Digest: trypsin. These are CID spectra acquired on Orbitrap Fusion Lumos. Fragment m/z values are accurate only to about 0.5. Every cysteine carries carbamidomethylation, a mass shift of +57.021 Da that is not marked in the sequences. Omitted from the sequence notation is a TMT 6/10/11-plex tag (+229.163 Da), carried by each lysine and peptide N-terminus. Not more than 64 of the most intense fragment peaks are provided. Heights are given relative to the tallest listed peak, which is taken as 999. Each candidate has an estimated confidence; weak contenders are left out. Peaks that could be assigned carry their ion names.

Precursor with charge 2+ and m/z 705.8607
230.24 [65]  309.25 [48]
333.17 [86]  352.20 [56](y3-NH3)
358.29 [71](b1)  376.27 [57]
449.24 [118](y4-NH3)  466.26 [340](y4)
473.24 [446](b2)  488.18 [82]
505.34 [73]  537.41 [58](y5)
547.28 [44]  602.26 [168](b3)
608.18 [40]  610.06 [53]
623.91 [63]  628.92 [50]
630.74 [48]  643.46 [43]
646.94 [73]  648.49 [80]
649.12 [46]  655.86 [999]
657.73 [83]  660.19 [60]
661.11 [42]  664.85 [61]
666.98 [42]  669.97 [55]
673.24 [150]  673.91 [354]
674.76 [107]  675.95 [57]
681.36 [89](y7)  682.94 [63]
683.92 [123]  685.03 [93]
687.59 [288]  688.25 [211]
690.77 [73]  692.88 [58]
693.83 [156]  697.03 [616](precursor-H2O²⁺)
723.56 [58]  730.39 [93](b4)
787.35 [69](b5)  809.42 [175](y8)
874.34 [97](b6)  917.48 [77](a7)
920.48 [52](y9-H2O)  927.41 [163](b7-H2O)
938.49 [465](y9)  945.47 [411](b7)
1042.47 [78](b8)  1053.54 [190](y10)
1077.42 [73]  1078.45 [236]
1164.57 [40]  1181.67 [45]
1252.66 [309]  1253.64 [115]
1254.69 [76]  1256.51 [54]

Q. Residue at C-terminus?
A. Arginine (R)

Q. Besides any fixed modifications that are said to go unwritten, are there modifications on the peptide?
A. None to report.

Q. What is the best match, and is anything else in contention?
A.
1. QDEQGSAPPPR 99%

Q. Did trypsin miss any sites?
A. No missed cleavages.

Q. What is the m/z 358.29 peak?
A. The peak at m/z 358.29 belongs to b1, i.e. the first residue (Q), charge 1+.

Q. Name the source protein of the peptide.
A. Tankyrase 1 binding protein 1 (Tnks1bp1, D3ZF26), residues 1508 to 1518.

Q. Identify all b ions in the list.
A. b1, b2, b3, b4, b5, b6, b7 and b8.